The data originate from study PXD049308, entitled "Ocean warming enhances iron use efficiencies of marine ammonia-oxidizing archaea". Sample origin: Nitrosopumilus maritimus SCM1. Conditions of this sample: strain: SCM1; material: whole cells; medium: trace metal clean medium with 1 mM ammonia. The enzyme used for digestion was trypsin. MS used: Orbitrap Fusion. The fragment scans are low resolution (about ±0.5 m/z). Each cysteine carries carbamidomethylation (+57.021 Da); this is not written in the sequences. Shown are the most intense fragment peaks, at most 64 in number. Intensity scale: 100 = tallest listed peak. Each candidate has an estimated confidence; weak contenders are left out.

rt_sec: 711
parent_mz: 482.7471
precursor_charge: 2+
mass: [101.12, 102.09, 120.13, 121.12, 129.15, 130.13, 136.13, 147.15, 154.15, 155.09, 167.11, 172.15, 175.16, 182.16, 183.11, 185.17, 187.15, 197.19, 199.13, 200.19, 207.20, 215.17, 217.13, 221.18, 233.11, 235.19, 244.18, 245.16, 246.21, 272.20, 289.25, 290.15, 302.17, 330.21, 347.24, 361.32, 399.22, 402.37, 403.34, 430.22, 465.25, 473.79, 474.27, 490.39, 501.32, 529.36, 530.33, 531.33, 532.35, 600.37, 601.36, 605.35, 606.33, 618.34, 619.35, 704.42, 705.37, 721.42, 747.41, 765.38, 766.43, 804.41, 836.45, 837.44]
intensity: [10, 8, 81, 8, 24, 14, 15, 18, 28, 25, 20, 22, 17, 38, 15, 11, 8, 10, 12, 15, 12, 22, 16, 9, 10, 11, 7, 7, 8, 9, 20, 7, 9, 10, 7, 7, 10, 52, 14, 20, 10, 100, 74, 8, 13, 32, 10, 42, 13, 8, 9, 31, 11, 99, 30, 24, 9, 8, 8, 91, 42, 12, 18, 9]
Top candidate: QAFSELNR
Confidence in the match: almost certain
Mods: none
Backbone bonds with an ion: 7 of 7
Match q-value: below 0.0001
Observed mass: 963.480 Da
What each peak is:
| m/z | ion |
|---|---|
| 101.12 | a1 |
| 120.13 | F immonium |
| 172.15 | a2 |
| 175.16 | y1 |
| 182.16 | b2-H2O |
| 200.19 | b2 |
| 272.20 | y2-NH3 |
| 289.25 | y2 |
| 330.21 | b3-NH3 |
| 347.24 | b3 |
| 402.37 | y3 |
| 403.34 | y3 isotope |
| 473.79 | parent-H2O++ |
| 531.33 | y4 |
| 532.35 | y4 isotope |
| 600.37 | y5-H2O |
| 601.36 | y5-NH3 |
| 618.34 | y5 |
| 619.35 | y5 isotope |
| 747.41 | y6-H2O |
| 765.38 | y6 |
| 766.43 | y6 isotope |
| 836.45 | y7 |
| 837.44 | y7 isotope |